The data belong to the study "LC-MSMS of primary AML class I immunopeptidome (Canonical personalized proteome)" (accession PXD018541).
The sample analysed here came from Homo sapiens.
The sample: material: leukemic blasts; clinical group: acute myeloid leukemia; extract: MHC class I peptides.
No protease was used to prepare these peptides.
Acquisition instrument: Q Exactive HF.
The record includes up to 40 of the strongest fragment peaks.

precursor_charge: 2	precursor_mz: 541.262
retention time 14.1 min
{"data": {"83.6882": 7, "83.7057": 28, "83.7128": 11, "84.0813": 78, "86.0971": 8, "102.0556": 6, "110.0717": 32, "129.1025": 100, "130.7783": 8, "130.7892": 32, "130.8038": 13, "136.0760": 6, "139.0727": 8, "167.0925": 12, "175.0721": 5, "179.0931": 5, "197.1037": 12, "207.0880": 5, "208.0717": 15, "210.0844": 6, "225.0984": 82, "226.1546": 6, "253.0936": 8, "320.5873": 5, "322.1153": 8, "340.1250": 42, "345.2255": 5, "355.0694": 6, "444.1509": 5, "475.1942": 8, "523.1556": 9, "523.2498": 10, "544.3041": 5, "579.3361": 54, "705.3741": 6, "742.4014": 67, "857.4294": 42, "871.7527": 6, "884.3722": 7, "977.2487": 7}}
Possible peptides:
1. SHDYPHRVA (0.99)
PTMs: none; Elemental formula: C47H68N16O14; Theoretical neutral mass: 1080.5101 Da; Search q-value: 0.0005; Protein: Tyrosine-protein phosphatase non-receptor type 2 (PTPN2, P17706); Taxon: Homo sapiens; Observed mass: 1080.509 Da
Matched peaks:
225.10  b(2)
742.40  y(6)
579.34  y(5)
340.13  b(3)
857.43  y(7)
110.07  imm H
197.10  a(2)
253.09  internal HD
322.12  b(3)-18
136.08  imm Y
345.23  y(3)
207.09  b(2)-18